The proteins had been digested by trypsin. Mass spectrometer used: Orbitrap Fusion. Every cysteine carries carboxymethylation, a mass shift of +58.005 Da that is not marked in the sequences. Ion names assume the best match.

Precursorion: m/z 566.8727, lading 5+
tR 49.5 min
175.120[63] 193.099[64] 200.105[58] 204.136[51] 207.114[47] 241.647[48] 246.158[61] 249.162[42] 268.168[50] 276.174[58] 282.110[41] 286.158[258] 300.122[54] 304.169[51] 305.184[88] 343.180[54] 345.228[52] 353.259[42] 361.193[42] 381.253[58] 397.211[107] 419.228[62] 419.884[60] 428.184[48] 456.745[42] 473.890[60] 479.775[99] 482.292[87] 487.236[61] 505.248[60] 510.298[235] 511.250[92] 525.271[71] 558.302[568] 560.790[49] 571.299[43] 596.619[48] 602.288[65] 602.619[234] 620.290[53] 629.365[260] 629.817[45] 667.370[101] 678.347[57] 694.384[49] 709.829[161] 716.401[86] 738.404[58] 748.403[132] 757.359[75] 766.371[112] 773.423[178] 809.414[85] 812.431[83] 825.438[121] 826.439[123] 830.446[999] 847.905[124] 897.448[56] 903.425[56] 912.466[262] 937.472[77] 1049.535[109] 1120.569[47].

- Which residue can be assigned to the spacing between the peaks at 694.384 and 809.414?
  The gap comes to 115.030. The residue that fits is aspartate (D), residue mass 115.027.

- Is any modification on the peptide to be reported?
  No.

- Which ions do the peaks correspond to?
  175.120 y1 | 246.158 y2 | 345.228 y3 | 482.292 y4 | 241.647 y4(2+) | 667.370 y6 | 738.404 y7 | 825.438 y8 | 912.466 y9 | 456.745 y9(2+) | 1049.535 y10 | 525.271 y10(2+) | 1120.569 y11 | 560.790 y11(2+) | 419.884 y12(3+) | 709.829 y13(2+) | 766.371 y14(2+) | 511.250 y14(3+) | 847.905 y15(2+) | 381.253 b4 | 510.298 b5 | 694.384 b7 | 809.414 b8 | 937.472 b9 | 361.193 y7-NH3(2+) | 757.359 y14-H2O(2+) | 903.425 y16-NH3(2+) | 353.259 a4 | 268.168 int PAV | 282.110 int PSD-H2O | 300.122 int PSD | 397.211 int PAVE | 428.184 int PSDQ | 826.439 y8+i

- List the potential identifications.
  LPAVEPSDQAQYLCHAHSSAGQHVAR
Probability: 99%
Lower-ranked matches: none

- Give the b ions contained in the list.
  b4, b5, b7, b8 and b9.

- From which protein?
  Basement membrane-specific heparan sulfate proteoglycan core protein (A0A481BCW8), residues 1924 to 1949 (other genes whose proteins hold it: 14).